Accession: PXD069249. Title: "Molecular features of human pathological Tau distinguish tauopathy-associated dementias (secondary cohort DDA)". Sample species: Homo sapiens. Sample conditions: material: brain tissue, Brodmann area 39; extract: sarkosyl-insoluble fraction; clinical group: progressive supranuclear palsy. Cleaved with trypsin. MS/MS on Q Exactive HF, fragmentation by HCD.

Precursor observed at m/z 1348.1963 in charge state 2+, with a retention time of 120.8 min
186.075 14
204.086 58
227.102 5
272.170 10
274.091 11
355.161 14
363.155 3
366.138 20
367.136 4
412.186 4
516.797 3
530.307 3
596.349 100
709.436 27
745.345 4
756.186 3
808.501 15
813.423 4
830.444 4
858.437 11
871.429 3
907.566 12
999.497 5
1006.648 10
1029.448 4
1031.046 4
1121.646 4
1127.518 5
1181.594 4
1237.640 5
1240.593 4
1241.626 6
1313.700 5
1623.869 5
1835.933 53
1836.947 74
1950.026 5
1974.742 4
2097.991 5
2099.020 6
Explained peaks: 272.170 y2, 355.161 internal PEQ, 596.349 y6, 709.436 y7, 745.345 b7, 808.501 y8, 858.437 b8, 907.566 y9, 1006.648 y10, 1031.046 y20-H2O²⁺, 1121.646 y11, 1181.594 y23²⁺
Candidate: GYLGPEQLPDCLKGCDVVVIPAGVPR - strong
Calculated mass: 2694.3873 Da | Precursor error: -3.4 ppm | Intensity explained: 40% | Protein match: Malate dehydrogenase, mitochondrial (MDH2, P40926) | Organism: Homo sapiens | Stretches of unproven order: G1-L3, G4-Q7, P9-C15, P21-V24, P25-R26